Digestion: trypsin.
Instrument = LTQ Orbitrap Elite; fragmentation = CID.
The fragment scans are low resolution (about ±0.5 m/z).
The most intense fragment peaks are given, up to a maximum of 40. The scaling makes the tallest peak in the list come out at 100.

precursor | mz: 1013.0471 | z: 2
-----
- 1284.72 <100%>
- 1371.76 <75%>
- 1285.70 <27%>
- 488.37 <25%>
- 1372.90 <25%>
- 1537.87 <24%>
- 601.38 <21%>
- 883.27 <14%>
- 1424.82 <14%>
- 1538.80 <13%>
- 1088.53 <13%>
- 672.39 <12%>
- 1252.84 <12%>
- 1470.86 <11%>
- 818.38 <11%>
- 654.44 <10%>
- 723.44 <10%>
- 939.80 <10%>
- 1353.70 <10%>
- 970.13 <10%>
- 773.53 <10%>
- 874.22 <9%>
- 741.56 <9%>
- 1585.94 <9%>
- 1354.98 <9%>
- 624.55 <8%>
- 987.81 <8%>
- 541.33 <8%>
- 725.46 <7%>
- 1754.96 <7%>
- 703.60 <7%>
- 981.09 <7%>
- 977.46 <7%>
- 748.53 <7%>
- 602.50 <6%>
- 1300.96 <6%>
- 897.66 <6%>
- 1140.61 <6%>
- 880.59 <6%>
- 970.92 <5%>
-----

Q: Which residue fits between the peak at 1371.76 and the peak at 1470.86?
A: The gap equals 99.10 and corresponds to valine (V), which has a residue mass of 99.07.

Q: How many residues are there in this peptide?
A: 20 residues long.

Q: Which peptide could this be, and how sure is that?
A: AAALLDVSPVTDVTAISEPR [very high, 99%]

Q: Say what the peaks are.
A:
- y4, 488.37
- y5, 601.38
- y5 isotope, 602.50
- b7, 654.44
- y6, 672.39
- b8-H2O, 723.44
- b8, 741.56
- y7, 773.53
- y17-H2O²⁺, 897.66
- y19²⁺, 977.46
- y10, 1088.53
- b13, 1252.84
- y12, 1284.72
- y12 isotope, 1285.70
- b14, 1353.70
- y13, 1371.76
- y13 isotope, 1372.90
- b15, 1424.82
- y14, 1470.86
- b16, 1537.87
- b16 isotope, 1538.80
- y15, 1585.94

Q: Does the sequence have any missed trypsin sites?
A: No, none.